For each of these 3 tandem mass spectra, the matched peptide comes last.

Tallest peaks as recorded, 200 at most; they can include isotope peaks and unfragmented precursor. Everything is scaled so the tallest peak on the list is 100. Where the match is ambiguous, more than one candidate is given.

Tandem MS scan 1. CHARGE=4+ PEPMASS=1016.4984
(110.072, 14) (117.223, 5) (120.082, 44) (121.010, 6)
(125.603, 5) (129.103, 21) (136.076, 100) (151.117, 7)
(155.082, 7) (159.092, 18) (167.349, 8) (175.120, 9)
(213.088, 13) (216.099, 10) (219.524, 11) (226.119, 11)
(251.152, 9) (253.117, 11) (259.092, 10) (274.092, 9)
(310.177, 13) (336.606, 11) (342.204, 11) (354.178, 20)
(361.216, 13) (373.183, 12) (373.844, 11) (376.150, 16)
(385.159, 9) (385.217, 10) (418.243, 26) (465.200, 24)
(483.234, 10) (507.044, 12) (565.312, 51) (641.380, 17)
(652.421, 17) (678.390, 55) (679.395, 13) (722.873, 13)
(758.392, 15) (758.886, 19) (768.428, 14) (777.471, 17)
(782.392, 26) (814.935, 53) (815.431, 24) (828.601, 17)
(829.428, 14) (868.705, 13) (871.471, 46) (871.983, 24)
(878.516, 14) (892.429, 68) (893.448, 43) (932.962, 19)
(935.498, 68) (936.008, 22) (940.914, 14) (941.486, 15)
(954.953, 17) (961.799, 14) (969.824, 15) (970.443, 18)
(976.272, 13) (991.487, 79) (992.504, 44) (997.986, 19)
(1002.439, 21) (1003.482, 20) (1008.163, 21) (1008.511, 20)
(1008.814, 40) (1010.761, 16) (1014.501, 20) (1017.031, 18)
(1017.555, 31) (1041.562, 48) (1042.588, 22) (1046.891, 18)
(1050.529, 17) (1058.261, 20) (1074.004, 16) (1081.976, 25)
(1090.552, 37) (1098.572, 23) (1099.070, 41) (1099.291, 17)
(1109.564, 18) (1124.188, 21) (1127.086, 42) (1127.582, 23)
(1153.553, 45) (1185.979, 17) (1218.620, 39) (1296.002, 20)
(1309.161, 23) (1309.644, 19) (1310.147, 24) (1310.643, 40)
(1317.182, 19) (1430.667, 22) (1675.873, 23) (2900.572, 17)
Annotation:
175.120: y1
361.216: y3
418.243: y4
565.312: y5
678.390: y6
777.471: y7
878.516: y8
1041.562: y9
871.471: b16(2+)
935.498: b17(2+)
1098.572: b19(2+)
1008.511: b18-17(2+)
110.072: imm(H)
120.082: imm(F)
136.076: imm(Y)
159.092: imm(W)
679.395: y6+i
936.008: b17(2+)+i
1099.070: b19(2+)+i
Proposed sequence: (+42.01)-AKNPWPNVDAHSGVLLQYYGMTEMNYYTVLFGVSR [90%]
PTMs: acetylation on the N-terminus | Elemental formula: C186H272N46O53S2

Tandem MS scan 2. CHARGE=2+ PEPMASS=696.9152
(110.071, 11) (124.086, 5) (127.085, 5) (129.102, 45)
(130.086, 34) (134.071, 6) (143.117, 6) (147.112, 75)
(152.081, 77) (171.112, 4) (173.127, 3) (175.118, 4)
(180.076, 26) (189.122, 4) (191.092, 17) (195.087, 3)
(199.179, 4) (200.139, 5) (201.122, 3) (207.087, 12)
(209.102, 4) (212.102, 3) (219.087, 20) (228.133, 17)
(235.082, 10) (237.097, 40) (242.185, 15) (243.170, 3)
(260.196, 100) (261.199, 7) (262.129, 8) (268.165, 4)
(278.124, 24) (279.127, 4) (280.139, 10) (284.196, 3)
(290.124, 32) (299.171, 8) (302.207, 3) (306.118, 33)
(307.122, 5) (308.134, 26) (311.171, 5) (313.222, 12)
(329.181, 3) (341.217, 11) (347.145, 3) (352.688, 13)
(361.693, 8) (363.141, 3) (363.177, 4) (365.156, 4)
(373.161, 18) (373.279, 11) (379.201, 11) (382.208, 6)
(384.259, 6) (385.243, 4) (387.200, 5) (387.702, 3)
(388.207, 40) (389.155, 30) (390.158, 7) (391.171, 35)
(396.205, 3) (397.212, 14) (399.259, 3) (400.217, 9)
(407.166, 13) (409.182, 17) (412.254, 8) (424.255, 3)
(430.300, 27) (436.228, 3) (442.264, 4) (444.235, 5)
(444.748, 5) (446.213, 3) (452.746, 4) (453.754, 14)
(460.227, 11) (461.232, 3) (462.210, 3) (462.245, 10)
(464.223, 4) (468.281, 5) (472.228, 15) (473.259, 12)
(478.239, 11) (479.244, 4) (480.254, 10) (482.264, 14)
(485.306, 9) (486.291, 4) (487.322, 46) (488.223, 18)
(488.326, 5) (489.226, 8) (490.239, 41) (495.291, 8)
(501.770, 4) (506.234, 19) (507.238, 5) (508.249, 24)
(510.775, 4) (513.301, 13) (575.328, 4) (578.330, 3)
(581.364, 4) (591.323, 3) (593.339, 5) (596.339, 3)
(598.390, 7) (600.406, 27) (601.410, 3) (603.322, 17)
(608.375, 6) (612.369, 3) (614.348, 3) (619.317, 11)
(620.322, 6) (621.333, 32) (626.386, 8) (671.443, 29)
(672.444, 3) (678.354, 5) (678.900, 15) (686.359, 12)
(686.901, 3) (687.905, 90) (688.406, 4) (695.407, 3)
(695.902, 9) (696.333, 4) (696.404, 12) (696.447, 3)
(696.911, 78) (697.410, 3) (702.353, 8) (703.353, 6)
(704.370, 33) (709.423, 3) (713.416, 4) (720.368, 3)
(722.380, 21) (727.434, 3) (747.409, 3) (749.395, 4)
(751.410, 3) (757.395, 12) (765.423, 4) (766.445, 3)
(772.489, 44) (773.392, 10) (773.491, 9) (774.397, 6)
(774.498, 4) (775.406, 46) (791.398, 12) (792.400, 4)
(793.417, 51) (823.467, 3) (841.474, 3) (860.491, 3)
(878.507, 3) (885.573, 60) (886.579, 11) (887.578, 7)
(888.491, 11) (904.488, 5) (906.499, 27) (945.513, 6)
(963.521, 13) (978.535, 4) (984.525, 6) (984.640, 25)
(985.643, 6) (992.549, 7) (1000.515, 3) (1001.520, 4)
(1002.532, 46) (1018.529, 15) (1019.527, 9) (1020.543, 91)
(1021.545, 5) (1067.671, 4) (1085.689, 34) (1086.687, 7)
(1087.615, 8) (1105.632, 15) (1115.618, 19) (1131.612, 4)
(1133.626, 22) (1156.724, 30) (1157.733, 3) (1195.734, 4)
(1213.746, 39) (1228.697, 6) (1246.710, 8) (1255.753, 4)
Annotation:
147.112: y1
260.196: y2
373.279: y3
430.300: y4
487.322: y5
600.406: y6
671.443: y7
772.489: y8
885.573: y9
984.640: y10
1085.689: y11
1156.724: y12
1213.746: y13
180.076: b1
237.097: b2
308.134: b3
409.182: b4
508.249: b5
621.333: b6
722.380: b7
361.693: b7(2+)
793.417: b8
397.212: b8(2+)
906.499: b9
453.754: b9(2+)
963.521: b10
482.264: b10(2+)
1020.543: b11
510.775: b11(2+)
1133.626: b12
1246.710: b13
129.102: y1-18
130.086: y1-17
242.185: y2-18
243.170: y2-17
1067.671: y11-18
1195.734: y13-18
219.087: b2-18
290.124: b3-18
391.171: b4-18
490.239: b5-18
603.322: b6-18
704.370: b7-18
352.688: b7-18(2+)
775.406: b8-18
388.207: b8-18(2+)
888.491: b9-18
444.748: b9-18(2+)
945.513: b10-18
473.259: b10-18(2+)
1002.532: b11-18
501.770: b11-18(2+)
1115.618: b12-18
1228.697: b13-18
152.081: a1
209.102: a2
280.139: a3
480.254: a5
593.339: a6
765.423: a8
878.507: a9
992.549: a11
1105.632: a12
687.905: parent-18(2+)
696.911: parent(2+)
143.117: internal LG-28
171.112: internal LG
173.127: internal TV-28
201.122: internal TV
228.133: internal LGG
284.196: internal GIL
299.171: internal ALGG
329.181: internal GATV
341.217: internal LGGI
385.243: internal ATVL
399.259: internal LTAL
110.071: imm(H)
261.199: y2+i
488.326: y5+i
601.410: y6+i
672.444: y7+i
688.406: parent-18(2+)+i
697.410: parent(2+)+i
773.491: y8+i
774.498: y8+2i
886.579: y9+i
887.578: y9+2i
985.643: y10+i
1021.545: b11+i
1086.687: y11+i
1157.733: y12+i
Proposed sequence: (+42.01)-HGATVLTALGGILK [99%]
PTMs: acetylation on the N-terminus | Elemental formula: C63H109N17O18

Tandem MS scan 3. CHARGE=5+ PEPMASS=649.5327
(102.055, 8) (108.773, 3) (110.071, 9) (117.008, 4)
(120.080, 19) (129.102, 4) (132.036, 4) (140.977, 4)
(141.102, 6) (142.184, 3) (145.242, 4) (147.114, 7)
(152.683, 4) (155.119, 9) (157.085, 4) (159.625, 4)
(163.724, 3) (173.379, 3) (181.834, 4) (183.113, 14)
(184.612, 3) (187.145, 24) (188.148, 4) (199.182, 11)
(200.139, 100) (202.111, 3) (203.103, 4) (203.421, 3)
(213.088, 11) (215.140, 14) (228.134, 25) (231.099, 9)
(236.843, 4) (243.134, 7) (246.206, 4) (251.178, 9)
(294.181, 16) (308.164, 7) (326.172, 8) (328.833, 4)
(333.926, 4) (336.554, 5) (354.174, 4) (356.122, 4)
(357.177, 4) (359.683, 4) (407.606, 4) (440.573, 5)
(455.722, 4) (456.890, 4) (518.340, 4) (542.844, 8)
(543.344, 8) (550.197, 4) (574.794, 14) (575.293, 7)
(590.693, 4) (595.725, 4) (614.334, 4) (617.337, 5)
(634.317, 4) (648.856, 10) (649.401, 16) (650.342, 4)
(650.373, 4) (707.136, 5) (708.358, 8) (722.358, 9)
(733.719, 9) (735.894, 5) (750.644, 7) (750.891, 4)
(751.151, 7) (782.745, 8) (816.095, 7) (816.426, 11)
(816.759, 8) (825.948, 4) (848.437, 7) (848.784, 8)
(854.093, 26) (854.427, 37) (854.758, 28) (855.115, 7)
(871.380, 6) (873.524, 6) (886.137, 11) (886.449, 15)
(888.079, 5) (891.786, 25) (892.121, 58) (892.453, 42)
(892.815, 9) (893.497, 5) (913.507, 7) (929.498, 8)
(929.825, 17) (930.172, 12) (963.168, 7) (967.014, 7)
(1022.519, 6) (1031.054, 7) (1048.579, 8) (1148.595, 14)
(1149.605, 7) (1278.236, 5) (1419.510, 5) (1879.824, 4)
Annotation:
147.114: y1
294.181: y2
722.358: y6
574.794: y10(2+)
967.014: y17(2+)
816.095: y21(3+)
854.093: y22(3+)
891.786: y23(3+)
929.498: y24(3+)
963.168: y25(3+)
228.134: b2
357.177: b3
129.102: y1-18
634.317: y11-18(2+)
1022.519: y18-17(2+)
886.449: b15-17(2+)
200.139: a2
102.055: imm(E)
110.071: imm(H)
120.080: imm(F)
575.293: y10(2+)+i
816.426: y21(3+)+i
816.759: y21(3+)+2i
854.427: y22(3+)+i
854.758: y22(3+)+2i
892.121: y23(3+)+i
892.453: y23(3+)+2i
929.825: y24(3+)+i
Proposed sequence: NIETIINTFHQYSVKLGHPDTLNQGEFK [90%]
PTMs: none | Elemental formula: C146H223N39O45

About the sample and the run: In terms of species, the sample is from Homo sapiens. Peptides were generated by digestion with trypsin. The data were collected using HCD fragmentation.